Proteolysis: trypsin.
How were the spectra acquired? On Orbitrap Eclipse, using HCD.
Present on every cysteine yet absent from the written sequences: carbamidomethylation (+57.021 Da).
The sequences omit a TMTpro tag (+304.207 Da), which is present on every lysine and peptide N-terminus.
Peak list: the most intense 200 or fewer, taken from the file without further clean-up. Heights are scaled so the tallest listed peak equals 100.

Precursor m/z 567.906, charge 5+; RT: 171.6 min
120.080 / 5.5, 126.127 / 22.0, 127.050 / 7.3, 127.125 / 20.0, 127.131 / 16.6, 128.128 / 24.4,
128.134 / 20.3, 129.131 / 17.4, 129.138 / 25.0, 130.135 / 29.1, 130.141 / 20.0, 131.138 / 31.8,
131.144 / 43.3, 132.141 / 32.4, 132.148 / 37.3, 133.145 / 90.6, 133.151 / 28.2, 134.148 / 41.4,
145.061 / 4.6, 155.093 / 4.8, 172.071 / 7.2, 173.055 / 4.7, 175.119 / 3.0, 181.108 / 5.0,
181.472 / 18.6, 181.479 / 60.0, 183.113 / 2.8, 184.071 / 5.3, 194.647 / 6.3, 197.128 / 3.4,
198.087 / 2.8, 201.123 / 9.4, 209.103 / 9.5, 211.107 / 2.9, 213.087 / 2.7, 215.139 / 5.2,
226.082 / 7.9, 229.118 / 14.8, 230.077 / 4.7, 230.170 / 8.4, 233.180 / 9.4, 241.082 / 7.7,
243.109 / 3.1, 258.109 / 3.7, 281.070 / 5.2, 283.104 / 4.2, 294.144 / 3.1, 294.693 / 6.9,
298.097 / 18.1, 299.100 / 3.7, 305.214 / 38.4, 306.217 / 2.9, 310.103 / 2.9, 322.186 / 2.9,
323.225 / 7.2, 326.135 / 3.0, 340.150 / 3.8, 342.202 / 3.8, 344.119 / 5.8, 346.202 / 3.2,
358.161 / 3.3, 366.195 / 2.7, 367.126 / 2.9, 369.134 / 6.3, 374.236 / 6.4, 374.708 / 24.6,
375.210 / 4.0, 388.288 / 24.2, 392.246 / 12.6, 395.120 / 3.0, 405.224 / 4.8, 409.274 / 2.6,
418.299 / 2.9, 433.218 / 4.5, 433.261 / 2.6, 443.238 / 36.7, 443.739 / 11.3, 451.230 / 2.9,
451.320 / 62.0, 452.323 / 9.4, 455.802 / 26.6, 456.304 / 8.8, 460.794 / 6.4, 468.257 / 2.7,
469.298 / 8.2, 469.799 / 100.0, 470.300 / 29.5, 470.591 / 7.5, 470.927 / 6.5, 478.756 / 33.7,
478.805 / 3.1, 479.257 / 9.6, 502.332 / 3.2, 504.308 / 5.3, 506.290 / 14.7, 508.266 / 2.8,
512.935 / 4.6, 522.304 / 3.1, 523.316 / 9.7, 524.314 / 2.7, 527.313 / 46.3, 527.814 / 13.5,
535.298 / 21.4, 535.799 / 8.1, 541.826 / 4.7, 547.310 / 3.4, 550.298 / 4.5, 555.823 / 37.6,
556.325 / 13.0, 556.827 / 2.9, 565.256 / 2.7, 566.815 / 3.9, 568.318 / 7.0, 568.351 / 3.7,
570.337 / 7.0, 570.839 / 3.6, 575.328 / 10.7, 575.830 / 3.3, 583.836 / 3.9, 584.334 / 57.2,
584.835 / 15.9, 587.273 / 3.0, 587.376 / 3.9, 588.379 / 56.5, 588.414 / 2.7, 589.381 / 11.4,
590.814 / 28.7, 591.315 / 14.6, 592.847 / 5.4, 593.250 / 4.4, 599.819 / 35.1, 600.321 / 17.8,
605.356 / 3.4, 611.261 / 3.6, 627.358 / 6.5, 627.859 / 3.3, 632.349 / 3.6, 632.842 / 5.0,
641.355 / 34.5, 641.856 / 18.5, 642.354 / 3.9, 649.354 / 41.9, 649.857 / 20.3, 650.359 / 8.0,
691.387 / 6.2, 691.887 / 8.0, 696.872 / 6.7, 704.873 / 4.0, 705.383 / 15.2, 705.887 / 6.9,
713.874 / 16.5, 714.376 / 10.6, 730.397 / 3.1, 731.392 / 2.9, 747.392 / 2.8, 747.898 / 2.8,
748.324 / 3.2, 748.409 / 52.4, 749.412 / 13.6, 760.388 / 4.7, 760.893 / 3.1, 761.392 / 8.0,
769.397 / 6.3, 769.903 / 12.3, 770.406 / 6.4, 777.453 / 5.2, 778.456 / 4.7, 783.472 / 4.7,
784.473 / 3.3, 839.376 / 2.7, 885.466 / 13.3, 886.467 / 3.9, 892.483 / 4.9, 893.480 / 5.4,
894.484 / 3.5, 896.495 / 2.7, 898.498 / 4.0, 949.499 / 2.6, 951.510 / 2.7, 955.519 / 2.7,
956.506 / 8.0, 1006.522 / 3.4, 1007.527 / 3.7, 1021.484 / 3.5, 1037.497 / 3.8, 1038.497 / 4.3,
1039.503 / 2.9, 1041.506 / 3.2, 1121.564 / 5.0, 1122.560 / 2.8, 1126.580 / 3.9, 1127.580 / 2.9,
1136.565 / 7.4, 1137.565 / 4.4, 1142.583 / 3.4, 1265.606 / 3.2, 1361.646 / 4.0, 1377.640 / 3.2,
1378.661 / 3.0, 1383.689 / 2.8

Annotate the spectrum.
126.127 [reporter] | 127.125 [reporter] | 127.131 [reporter] | 128.128 [reporter] | 128.134 [reporter] | 129.131 [reporter] | 129.138 [reporter] | 130.135 [reporter] | 130.141 [reporter] | 131.138 [reporter] | 131.144 [reporter] | 132.141 [reporter] | 132.148 [reporter] | 133.145 [reporter] | 133.151 [reporter] | 134.148 [reporter] | 145.061 [int N[Deamidated]G-CO] | 172.071 [int GN] | 173.055 [int N[Deamidated]G] | 181.108 [int AH-CO] | 201.123 [int EV-CO] | 209.103 [int AH] | 211.107 [int EV-H2O] | 229.118 [int EV] | 230.077 [int N[Deamidated]GG] | 243.109 [int NQ] | 258.109 [int QE] | 294.693 [y2++] | 298.097 [int HC] | 299.100 [int HC isotope] | 305.214 [cleaved tag] | 306.217 [cleaved tag isotope] | 322.186 [int IAH] | 340.150 [int EVE-H2O] | 342.202 [int VEI] | 344.119 [int N[Deamidated]GGN] | 358.161 [int EVE] | 366.195 [y3-NH3++] | 369.134 [int AHC] | 374.708 [y3++] | 375.210 [y3++ isotope] | 392.246 [b1] | 443.238 [y4++] | 443.739 [y4++ isotope] | 451.230 [int EIAH] | 451.320 [y1] | 452.323 [y1 isotope] | 460.794 [b3-H2O++] | 469.799 [b3++] | 470.300 [b3++ isotope] | 478.756 [y5++] | 479.257 [y5++ isotope] | 506.290 [b2] | 527.313 [b4++] | 527.814 [b4++ isotope] | 535.298 [y6++] | 535.799 [y6++ isotope] | 547.310 [b5-NH3++] | 555.823 [b5++] | 556.325 [b5++ isotope] | 556.827 [b5++ 2nd isotope] | 575.328 [b6-H2O++] | 575.830 [b6-H2O++ isotope] | 584.334 [b6++] | 584.835 [b6++ isotope] | 588.379 [y2] | 589.381 [y2 isotope] | 590.814 [y7-H2O++] | 591.315 [y7-H2O++ isotope] | 599.819 [y7++] | 600.321 [y7++ isotope] | 605.356 [int KN[Deamidated]G] | 632.349 [b7-H2O++] | 632.842 [b7-NH3++] | 641.355 [b7++] | 641.856 [b7++ isotope] | 642.354 [b7++ 2nd isotope] | 649.354 [y8++] | 649.857 [y8++ isotope] | 650.359 [y8++ 2nd isotope] | 696.872 [b8-NH3++] | 704.873 [y9-H2O++] | 705.383 [b8++] | 705.887 [b8++ isotope] | 713.874 [y9++] | 714.376 [y9++ isotope] | 730.397 [y3-H2O] | 748.409 [y3] | 749.412 [y3 isotope] | 761.392 [b9-NH3++] | 769.397 [y10-NH3++] | 769.903 [b9++] | 770.406 [b9++ isotope] | 885.466 [y4] | 886.467 [y4 isotope] | 956.506 [y5]

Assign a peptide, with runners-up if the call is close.
1. SNKN[Deamidated]GGNQEVEIAHCHK - 99%